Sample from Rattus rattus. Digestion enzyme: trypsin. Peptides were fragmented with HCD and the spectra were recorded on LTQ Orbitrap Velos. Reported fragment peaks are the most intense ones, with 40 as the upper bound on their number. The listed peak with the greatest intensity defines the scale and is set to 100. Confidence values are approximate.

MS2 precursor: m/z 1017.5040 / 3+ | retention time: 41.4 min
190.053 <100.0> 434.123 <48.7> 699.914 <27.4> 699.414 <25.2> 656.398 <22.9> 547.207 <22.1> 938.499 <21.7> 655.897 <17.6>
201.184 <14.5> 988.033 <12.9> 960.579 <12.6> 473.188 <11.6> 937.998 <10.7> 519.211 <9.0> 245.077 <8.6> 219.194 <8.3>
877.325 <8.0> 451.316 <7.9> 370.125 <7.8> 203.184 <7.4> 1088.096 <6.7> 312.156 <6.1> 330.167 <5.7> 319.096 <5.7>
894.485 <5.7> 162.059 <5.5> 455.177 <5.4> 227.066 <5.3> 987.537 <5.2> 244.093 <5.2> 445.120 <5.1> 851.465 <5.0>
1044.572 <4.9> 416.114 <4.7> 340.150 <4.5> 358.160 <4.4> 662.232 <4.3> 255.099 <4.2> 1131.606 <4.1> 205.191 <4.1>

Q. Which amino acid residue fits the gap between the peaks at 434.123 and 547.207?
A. The step is 113.084; leucine or isoleucine (L/I) has residue mass 113.084 and matches it.

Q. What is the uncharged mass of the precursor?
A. Neutral mass = 3 × (m/z − 1.00728) = 3049.490 Da.

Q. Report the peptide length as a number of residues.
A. 25 residues.

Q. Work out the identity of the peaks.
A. 451.32 y1 +K(itraq8), 960.58 y6, 655.90 y9++ +PPR, 699.41 y10++ +S, 894.49 y14++, 938.00 y15++ +S, 987.54 y16++ +V, 190.05 b1 +(ac)-M(ox), 319.10 b2 +E, 434.12 b3 +D, 547.21 b4 +I, 662.23 b5 +D, 877.33 b7 +QS, 255.10 b2-CH4SO, 370.13 b3-CH4SO, 416.11 b3-H2O, 162.06 a1, 519.21 a4, 227.07 internal ED-H2O, 244.09 internal DQ, 245.08 internal ED, 340.15 internal EDI-H2O, 358.16 internal EDI, 473.19 internal EDID, 656.40 y9++ isotope, 699.91 y10++ isotope, 938.50 y15++ isotope

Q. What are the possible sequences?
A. (ac)-M(ox)EDIDQSSLVSSSTDSPPRPPPAFK(itraq8) (confident)

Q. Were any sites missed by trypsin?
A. Missed cleavages: none.

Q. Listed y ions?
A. y1, y6, y9, y10, y14, y15 and y16.

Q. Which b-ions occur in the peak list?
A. b1, b2, b3, b4, b5 and b7.